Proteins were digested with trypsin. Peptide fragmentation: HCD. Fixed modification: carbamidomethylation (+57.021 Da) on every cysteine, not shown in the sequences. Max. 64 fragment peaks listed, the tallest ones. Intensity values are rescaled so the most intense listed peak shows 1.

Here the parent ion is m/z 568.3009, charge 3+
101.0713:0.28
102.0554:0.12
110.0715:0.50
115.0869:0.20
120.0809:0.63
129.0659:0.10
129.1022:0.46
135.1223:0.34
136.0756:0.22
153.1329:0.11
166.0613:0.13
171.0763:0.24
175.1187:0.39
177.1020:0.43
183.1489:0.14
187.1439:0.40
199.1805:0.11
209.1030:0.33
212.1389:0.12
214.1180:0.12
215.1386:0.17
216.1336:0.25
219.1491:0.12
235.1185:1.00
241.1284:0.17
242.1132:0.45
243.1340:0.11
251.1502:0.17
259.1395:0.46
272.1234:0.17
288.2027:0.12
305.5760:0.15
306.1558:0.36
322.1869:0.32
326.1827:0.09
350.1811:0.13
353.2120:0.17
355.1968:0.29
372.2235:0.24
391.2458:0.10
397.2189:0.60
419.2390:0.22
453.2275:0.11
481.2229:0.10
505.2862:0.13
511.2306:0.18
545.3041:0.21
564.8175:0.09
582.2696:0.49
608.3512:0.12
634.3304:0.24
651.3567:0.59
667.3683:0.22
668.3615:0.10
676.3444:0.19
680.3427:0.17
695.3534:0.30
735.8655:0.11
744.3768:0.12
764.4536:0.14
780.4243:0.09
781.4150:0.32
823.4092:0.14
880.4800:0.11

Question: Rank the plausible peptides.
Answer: AHLMEIQVNGGTVAEK(+6), 99%

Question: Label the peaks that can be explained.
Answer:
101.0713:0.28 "Imm-Q"
102.0554:0.12 "Imm-E"
110.0715:0.50 "Imm-H"
115.0869:0.20 "unknown"
120.0809:0.63 "unknown"
129.0659:0.10 "unknown"
129.1022:0.46 "unknown"
135.1223:0.34 "y1-H2O"
136.0756:0.22 "unknown"
153.1329:0.11 "y1"
166.0613:0.13 "unknown"
171.0763:0.24 "unknown"
175.1187:0.39 "unknown"
177.1020:0.43 "unknown"
183.1489:0.14 "unknown"
187.1439:0.40 "unknown"
199.1805:0.11 "unknown"
209.1030:0.33 "b2"
212.1389:0.12 "unknown"
214.1180:0.12 "unknown"
215.1386:0.17 "unknown"
216.1336:0.25 "unknown"
219.1491:0.12 "unknown"
235.1185:1.00 "unknown"
241.1284:0.17 "unknown"
242.1132:0.45 "unknown"
243.1340:0.11 "unknown"
251.1502:0.17 "unknown"
259.1395:0.46 "unknown"
272.1234:0.17 "unknown"
288.2027:0.12 "unknown"
305.5760:0.15 "unknown"
306.1558:0.36 "unknown"
322.1869:0.32 "b3"
326.1827:0.09 "unknown"
350.1811:0.13 "unknown"
353.2120:0.17 "y3"
355.1968:0.29 "unknown"
372.2235:0.24 "unknown"
391.2458:0.10 "unknown"
397.2189:0.60 "unknown"
419.2390:0.22 "unknown"
453.2275:0.11 "b4"
481.2229:0.10 "unknown"
505.2862:0.13 "unknown"
511.2306:0.18 "internal-HLME"
545.3041:0.21 "unknown"
564.8175:0.09 "unknown"
582.2696:0.49 "b5"
608.3512:0.12 "unknown"
634.3304:0.24 "unknown"
651.3567:0.59 "unknown"
667.3683:0.22 "y7"
668.3615:0.10 "unknown"
676.3444:0.19 "unknown"
680.3427:0.17 "unknown"
695.3534:0.30 "b6"
735.8655:0.11 "unknown"
744.3768:0.12 "unknown"
764.4536:0.14 "unknown"
780.4243:0.09 "unknown"
781.4150:0.32 "y8"
823.4092:0.14 "b7"
880.4800:0.11 "y9"